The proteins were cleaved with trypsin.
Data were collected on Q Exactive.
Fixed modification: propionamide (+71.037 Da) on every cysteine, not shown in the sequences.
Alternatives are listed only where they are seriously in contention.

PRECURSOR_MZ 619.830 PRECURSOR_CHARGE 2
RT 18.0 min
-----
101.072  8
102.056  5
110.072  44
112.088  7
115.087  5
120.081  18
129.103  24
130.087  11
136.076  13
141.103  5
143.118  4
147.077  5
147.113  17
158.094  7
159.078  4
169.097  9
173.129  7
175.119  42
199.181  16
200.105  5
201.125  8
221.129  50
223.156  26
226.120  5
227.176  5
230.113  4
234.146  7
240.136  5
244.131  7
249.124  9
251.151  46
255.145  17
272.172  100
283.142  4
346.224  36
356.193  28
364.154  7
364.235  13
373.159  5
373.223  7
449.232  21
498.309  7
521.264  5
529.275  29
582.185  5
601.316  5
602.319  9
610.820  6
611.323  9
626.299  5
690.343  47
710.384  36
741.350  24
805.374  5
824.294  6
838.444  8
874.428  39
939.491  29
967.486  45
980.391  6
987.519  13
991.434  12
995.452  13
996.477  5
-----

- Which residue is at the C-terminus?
  Arginine (R).

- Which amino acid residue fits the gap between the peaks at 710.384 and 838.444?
  Taking the difference yields 128.060, in agreement with glutamine (Q), residue mass 128.059.

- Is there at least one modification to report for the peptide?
  No, none.

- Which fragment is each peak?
  175.12	y1
272.17	y2
529.28	y4
741.35	y6
449.23	y7 2+
227.18	b2
498.31	b4
710.38	b6
838.44	b7
967.49	b8
158.09	y1-NH3
255.15	y2-NH3
995.45	y8-NH3
199.18	a2
939.49	a8
610.82	prec-H2O 2+
101.07	immonium Q
102.06	immonium E
112.09	immonium R-NH3
611.32	prec-H2O 2+ isotope

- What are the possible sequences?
    LIDRPDQEPR	99%

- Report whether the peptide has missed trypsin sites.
  No.

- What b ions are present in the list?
  b2, b4, b6, b7 and b8.

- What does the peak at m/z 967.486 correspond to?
  At m/z 967.486: b8, corresponding to the first 8 residues (LIDRPDQE), charge 1+.

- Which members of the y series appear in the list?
  y1, y2, y4, y6 and y7.